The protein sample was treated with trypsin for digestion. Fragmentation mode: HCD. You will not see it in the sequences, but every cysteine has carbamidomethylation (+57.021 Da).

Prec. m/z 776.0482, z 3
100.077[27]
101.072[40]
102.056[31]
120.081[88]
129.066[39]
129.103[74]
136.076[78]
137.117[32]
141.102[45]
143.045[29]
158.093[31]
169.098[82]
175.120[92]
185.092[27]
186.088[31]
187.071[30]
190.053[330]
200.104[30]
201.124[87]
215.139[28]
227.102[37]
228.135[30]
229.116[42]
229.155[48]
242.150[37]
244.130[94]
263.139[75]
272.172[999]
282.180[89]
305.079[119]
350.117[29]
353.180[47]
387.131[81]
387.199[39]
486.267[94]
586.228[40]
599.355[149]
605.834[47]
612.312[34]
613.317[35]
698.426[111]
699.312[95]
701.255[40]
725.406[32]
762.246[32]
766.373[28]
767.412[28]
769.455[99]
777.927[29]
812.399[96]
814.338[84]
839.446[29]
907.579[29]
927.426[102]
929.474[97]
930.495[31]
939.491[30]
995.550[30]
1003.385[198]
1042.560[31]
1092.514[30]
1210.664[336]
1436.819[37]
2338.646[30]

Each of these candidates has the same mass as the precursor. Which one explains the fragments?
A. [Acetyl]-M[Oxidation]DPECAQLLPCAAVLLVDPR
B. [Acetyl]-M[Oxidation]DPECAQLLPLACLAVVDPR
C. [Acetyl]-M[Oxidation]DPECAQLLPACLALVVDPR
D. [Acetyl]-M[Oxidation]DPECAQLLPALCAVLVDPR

Option D. b and y ions matched to peaks: 12 for A, 13 for B, 14 for C and 16 for D.

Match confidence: 0.99
Ions assigned: {"101.072": "immonium Q", "102.056": "immonium E", "141.102": "internal-PA-CO", "158.093": "y1-NH3", "169.098": "internal-PA", "175.120": "y1", "190.053": "b1", "200.104": "internal-AQ", "227.102": "internal-PE", "242.150": "internal-QL", "272.172": "y2", "282.180": "internal-LPA", "305.079": "b2", "387.131": "internal-PEC", "387.199": "y3", "486.267": "y4", "586.228": "internal-PECAQ", "599.355": "y5", "605.834": "y11++", "698.426": "y6", "699.312": "internal-PECAQL", "762.246": "b6", "769.455": "y7", "929.474": "y8", "1003.385": "b8", "1042.560": "y9", "1210.664": "y11", "1436.819": "y13"}